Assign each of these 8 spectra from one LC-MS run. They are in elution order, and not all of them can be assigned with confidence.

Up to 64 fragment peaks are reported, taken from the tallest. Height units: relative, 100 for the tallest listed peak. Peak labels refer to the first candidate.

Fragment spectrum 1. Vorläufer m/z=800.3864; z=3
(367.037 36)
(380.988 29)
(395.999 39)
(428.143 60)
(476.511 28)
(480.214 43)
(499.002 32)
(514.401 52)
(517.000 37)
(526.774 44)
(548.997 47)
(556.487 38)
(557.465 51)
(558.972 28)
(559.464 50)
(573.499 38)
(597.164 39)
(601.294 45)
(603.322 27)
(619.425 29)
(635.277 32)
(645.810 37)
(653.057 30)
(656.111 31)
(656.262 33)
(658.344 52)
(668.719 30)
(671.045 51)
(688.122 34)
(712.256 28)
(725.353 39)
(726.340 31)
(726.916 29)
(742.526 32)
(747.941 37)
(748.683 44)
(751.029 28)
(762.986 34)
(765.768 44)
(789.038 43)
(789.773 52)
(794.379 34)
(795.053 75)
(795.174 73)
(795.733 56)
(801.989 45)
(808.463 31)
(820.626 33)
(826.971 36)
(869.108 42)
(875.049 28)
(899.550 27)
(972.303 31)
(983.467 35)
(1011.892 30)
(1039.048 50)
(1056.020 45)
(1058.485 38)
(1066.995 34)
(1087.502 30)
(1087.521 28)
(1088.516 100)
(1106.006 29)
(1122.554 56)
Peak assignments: no ion series assigned
Plausible peptides: unknown

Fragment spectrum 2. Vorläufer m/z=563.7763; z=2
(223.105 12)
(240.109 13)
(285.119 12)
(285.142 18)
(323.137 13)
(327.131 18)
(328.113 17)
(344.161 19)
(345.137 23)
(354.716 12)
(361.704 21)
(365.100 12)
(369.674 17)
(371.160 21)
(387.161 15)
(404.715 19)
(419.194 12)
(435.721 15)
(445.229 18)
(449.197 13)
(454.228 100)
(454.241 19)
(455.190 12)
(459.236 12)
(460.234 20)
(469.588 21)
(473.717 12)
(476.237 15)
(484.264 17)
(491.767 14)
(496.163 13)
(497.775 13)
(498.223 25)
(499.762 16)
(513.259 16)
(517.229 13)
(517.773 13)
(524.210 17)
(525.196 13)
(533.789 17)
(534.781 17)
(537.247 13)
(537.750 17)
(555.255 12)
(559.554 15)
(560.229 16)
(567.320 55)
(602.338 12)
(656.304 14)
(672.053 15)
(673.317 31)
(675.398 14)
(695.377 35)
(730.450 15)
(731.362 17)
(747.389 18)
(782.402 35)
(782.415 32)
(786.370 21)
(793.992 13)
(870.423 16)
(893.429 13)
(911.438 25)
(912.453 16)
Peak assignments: b_3-18 = 327.131 | b_3-17 = 328.113 | b_3 = 345.137 | b_8-18(2+) = 435.721 | y_4 = 454.228 | precursor-17(2+) = 555.255 | b_5 = 560.229 | y_5 = 567.320 | b_6 = 673.317 | y_6 = 695.377 | y_7 = 782.402 | b_8-18 = 870.423 | y_8-18 = 893.429 | y_8 = 911.438
Plausible peptides:
1. SQESQIKSYG (probable)
Calculated monoisotopic mass: 1125.5302 Da; Matched intensity: 34%; Bond coverage: 5 of 9

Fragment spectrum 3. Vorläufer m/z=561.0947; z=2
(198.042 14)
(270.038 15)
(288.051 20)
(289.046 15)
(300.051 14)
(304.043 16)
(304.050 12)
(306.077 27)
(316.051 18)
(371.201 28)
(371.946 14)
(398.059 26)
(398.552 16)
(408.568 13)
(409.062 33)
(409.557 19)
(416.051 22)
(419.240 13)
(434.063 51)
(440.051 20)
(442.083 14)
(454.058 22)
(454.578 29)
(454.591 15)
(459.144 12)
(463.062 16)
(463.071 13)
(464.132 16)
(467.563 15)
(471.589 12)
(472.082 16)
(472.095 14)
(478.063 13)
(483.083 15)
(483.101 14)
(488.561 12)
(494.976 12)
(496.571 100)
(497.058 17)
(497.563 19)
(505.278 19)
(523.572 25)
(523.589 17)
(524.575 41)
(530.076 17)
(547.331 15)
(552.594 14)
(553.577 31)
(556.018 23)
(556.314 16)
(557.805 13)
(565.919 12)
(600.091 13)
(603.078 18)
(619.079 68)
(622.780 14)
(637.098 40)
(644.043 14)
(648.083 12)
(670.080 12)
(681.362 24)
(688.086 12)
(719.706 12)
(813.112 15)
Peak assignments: no ion series assigned
Plausible peptides: unassigned

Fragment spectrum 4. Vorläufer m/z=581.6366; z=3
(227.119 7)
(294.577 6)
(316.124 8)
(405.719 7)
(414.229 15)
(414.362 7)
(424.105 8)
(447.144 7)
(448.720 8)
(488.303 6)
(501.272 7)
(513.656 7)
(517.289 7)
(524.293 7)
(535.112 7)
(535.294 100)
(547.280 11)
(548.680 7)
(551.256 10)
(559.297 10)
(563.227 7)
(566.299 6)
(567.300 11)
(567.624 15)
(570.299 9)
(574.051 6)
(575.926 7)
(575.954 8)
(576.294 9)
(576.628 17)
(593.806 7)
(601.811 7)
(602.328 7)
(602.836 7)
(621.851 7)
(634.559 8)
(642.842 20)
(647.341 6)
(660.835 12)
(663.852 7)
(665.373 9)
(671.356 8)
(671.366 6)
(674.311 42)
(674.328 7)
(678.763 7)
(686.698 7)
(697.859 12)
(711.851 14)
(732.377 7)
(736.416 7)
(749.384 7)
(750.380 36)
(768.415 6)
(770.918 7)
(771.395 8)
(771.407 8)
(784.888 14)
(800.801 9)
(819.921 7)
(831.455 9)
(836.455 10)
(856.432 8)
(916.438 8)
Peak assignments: y_6-17(2+) = 405.719 | y_6(2+) = 414.229 | y_8(2+) = 535.294 | y_4 = 570.299 | precursor-17(3+) = 575.954 | precursor-17(3+)+i = 576.294 | precursor-17(3+)+2i = 576.628 | b_11(2+) = 660.835 | y_5 = 671.356 | b_6 = 674.311 | y_11-18(2+) = 697.859 | y_12(2+) = 750.380 | b_13(2+) = 784.888 | y_13-17(2+) = 819.921 | b_8 = 916.438
Plausible peptides:
1. SRSEVDLERTFTFR (secure)
Calculated monoisotopic mass: 1741.8747 Da; Matched intensity: 44%; Bond coverage: 7 of 13

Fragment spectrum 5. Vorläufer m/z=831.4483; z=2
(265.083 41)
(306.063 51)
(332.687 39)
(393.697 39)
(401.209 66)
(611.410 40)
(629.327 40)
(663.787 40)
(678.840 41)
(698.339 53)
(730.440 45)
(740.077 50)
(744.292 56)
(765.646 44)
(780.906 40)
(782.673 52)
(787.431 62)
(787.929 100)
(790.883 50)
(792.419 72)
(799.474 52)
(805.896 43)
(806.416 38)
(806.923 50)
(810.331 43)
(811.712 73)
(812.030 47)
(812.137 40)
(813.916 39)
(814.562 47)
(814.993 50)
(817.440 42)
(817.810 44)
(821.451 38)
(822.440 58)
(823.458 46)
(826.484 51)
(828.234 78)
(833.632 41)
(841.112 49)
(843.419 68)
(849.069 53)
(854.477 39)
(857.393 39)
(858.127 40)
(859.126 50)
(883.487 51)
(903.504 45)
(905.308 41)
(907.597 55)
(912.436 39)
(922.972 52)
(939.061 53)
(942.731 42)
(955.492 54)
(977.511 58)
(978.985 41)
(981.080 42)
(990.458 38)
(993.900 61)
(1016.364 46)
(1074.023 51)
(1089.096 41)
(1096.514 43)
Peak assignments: no ion series assigned
Plausible peptides: none found

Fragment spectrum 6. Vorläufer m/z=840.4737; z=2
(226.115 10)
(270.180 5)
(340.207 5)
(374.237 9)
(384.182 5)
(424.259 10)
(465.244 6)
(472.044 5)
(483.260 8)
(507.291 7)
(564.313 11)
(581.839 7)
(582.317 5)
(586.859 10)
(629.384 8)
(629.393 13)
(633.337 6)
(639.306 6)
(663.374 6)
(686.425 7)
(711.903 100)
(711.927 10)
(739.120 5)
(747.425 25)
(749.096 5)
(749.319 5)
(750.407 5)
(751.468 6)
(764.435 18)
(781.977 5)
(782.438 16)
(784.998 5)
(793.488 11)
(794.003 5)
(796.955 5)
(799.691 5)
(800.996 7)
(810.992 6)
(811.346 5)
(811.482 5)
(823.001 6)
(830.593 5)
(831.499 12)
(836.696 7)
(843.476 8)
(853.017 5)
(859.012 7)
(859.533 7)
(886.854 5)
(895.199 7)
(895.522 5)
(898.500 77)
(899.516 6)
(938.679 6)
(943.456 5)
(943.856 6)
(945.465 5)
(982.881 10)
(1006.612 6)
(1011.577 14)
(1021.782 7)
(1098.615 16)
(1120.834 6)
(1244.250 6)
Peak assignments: y_3 = 374.237 | b_5-18 = 465.244 | b_5 = 483.260 | b_6-18 = 564.313 | b_6 = 582.317 | int(PDVNVN) = 639.306 | y_12(2+) = 663.374 | y_6 = 686.425 | y_13(2+) = 711.903 | y_14(2+) = 747.425 | b_8-18 = 764.435 | b_8 = 782.438 | y_8 = 898.500 | y_9 = 1011.577 | y_10 = 1098.615
Plausible peptides:
1. VSAPQVSIPDVNVNLK (secure)
Calculated monoisotopic mass: 1678.9254 Da; Matched intensity: 50%; Bond coverage: 9 of 15

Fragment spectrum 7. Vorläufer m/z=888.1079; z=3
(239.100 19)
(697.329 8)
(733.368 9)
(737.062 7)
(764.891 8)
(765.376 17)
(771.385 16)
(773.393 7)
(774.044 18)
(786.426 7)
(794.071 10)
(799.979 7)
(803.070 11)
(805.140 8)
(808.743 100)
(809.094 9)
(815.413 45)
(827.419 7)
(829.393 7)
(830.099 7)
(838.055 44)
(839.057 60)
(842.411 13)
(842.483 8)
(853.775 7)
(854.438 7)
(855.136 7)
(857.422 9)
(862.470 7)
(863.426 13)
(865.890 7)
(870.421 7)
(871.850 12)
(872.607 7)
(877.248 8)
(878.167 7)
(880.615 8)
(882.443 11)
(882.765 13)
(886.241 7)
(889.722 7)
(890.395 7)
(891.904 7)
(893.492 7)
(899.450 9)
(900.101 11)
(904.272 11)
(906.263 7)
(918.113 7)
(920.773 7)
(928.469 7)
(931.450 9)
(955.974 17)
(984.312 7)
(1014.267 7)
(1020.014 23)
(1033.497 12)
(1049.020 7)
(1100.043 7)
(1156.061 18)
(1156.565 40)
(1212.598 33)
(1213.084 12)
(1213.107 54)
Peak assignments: y_2 = 239.100 | b_12(2+) = 764.891 | b_13(2+) = 815.413 | b_7-17 = 827.419 | precursor-17(3+) = 882.443 | b_16(2+) = 955.974 | b_17(2+) = 1020.014 | y_10 = 1033.497 | b_20(2+) = 1156.061 | b_20(2+)+i = 1156.565 | b_21(2+) = 1212.598 | b_21(2+)+i = 1213.107
Plausible peptides:
1. TDWARITLWNRDTPPSQGTNLYG (probable)
Calculated monoisotopic mass: 2661.2936 Da; Matched intensity: 31%; Bond coverage: 6 of 22

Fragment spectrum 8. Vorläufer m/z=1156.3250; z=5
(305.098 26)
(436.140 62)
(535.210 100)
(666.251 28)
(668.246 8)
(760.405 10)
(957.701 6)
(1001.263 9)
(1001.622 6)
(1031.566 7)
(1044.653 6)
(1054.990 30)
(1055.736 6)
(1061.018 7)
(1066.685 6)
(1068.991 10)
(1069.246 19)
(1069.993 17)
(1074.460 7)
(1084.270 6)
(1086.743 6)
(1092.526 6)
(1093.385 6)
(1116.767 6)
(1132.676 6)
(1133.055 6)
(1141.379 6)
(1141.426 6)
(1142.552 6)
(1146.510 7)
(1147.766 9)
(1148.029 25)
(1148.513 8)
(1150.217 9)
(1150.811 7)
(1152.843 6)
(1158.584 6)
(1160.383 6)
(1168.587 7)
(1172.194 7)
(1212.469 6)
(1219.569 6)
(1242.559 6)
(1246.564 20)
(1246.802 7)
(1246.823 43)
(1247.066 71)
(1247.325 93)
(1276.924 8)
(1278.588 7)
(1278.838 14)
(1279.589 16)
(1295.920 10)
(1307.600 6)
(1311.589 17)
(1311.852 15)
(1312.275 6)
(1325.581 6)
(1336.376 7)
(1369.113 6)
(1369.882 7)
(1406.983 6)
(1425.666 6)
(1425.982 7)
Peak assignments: no ion series assigned
Plausible peptides: unidentified

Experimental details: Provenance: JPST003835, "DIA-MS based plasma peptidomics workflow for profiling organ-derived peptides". Sample from Mus musculus. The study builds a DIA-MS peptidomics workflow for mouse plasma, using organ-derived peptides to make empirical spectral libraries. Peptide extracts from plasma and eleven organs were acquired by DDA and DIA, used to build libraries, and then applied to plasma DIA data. Conditions of this sample: material: muscle; extract: endogenous peptide extract. The peptides were measured without protease digestion. MS instrument: timsTOF HT.